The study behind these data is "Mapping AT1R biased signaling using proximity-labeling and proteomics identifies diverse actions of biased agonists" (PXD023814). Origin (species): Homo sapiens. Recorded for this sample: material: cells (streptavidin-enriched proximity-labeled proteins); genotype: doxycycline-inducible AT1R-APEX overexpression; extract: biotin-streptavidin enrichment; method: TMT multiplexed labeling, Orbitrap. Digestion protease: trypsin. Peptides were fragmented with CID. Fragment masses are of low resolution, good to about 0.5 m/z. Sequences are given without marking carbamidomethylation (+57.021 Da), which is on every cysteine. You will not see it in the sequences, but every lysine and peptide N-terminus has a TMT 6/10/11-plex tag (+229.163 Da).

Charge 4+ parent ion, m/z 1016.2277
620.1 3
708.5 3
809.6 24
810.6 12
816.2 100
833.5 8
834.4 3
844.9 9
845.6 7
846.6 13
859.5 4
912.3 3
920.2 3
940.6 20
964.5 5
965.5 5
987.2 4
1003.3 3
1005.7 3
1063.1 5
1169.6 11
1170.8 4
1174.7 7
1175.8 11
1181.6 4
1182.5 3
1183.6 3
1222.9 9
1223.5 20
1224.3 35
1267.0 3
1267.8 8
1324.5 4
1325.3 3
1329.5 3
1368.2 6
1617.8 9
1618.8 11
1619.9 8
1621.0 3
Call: IFDEVMGCFSDSPPQSPTFPEAGHTSLYDEDK
ID confidence: strong
Modified residues: only the fixed ones; Molecular formula: C174[13C]8H267N39[15N]2O60S2; Calculated monoisotopic mass: 4060.8752 Da; Intensity explained: 50%; Protein: Acetyl-CoA carboxylase 1 (ACACA, Q13085); Protein's organism: Homo sapiens; Precursor neutral mass: 4060.882 Da
Peak labels:
* 816.2 = y20^3+
* 809.6 = b12^2+
* 1223.5 = y20^2+
* 1618.8 = b12 isotope
* 844.9 = y21^3+
* 1617.8 = b12
* 833.5 = b5
* 1174.7 = y19^2+
* 964.5 = b6
* 912.3 = y23^3+
* 834.4 = b5 isotope